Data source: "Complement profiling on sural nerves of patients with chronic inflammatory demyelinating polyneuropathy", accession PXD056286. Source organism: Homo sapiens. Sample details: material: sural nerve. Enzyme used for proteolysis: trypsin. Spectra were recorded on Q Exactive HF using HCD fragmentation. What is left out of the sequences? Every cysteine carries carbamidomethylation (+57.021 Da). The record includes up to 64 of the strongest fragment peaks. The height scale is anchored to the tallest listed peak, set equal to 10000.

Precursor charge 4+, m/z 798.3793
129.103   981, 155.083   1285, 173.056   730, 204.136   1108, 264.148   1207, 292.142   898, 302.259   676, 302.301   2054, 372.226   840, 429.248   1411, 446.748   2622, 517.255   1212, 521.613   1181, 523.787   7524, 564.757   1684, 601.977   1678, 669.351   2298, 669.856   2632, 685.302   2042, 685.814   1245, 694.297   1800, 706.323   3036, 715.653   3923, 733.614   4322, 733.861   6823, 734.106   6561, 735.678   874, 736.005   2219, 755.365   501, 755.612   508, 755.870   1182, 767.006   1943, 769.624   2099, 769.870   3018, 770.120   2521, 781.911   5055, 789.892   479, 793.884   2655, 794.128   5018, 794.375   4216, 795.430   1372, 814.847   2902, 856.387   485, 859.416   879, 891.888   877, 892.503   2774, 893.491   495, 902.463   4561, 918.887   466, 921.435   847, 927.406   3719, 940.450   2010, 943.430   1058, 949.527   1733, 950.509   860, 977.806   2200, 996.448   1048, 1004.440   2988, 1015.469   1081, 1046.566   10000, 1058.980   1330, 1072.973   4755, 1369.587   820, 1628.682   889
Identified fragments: 129.103 y1-H2O | 155.083 internal-PG | 173.056 b2 | 204.136 y2 | 292.142 internal-PGH | 372.226 y4 | 429.248 y5 | 446.748 y10^2+ | 517.255 internal-PGAPGH | 521.613 y18^3+ | 523.787 y12^2+ | 601.977 y21^3+ | 669.351 y15^2+ | 669.856 y15^2+ isotope | 685.302 b15-H2O^2+ | 694.297 b15^2+ | 715.653 b24^3+ | 733.614 y33^4+ | 733.861 y33^4+ isotope | 734.106 y33^4+ 2nd isotope | 755.365 y34^4+ | 755.612 y34^4+ isotope | 755.870 y34^4+ 2nd isotope | 767.006 b26^3+ | 769.624 y35^4+ | 769.870 y35^4+ isotope | 770.120 y35^4+ 2nd isotope | 781.911 y18^2+ | 793.884 parent-H2O^4+ | 794.128 parent-NH3^4+ | 794.375 parent-NH3^4+ isotope | 795.430 y9 | 814.847 b18^2+ | 859.416 y29^3+ | 891.888 b20^2+ | 892.503 y10 | 902.463 y21^2+ | 918.887 b21-NH3^2+ | 921.435 b31^3+ | 927.406 b21^2+ | 943.430 b10 | 949.527 y11 | 977.806 y33^3+ | 996.448 b34^3+ | 1004.440 b23^2+ | 1015.469 b35^3+ | 1046.566 y12 | 1072.973 b24^2+ | 1369.587 b15-H2O | 1628.682 b18
Top hit: DGSP(ox)GGKGDRGENGSP(ox)GAPGAPGHPGPP(ox)GPVGPAGK (long shot)
Observed mass: 3189.488 Da